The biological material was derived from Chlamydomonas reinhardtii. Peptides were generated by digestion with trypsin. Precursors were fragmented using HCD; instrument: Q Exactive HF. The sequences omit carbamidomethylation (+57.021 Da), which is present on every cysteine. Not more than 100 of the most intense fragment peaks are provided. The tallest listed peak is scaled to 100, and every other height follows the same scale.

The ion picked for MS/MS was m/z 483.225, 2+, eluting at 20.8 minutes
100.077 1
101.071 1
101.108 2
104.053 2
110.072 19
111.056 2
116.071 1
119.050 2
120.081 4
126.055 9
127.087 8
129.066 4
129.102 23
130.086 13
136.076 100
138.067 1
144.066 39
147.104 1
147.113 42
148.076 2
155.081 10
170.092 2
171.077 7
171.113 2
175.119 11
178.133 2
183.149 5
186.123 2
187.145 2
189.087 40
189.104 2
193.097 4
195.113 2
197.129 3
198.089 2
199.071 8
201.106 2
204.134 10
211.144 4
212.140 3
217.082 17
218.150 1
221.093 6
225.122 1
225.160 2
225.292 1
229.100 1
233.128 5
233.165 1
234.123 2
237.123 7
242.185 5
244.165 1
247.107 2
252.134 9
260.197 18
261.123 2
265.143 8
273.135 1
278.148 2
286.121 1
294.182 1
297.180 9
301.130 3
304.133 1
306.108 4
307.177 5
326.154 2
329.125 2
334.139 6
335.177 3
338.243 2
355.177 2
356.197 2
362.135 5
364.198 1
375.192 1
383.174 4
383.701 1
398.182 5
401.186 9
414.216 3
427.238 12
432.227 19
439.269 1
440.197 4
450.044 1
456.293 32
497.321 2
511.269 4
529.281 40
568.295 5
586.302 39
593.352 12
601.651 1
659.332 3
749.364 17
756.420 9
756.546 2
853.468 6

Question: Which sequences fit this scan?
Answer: DTYGPPMGK - confident

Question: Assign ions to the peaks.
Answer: 101.108 -> Imm-K | 104.053 -> Imm-M | 127.087 -> int GP-CO | 129.102 -> y1-H2O | 130.086 -> y1-NH3 | 136.076 -> Imm-Y | 147.113 -> y1 | 155.081 -> int GP | 186.123 -> y2-H2O | 189.087 -> a2 | 193.097 -> int YG-CO | 195.113 -> int PP | 199.071 -> b2-H2O | 201.106 -> int PM-CO | 204.134 -> y2 | 217.082 -> b2 | 221.093 -> int YG | 229.100 -> int PM | 252.134 -> int GPP | 265.143 -> y5^2+ | 286.121 -> int PMG | 326.154 -> int PPM | 335.177 -> y3 | 362.135 -> b3-H2O | 383.174 -> int GPPM | 414.216 -> y4-H2O | 432.227 -> y4 | 529.281 -> y5 | 586.302 -> y6 | 749.364 -> y7

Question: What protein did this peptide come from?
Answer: Dynein-1-alpha heavy chain, flagellar inner arm I1 complex (DHC1, Q9SMH3), residues 2640 to 2648 (shared; other genes: 1).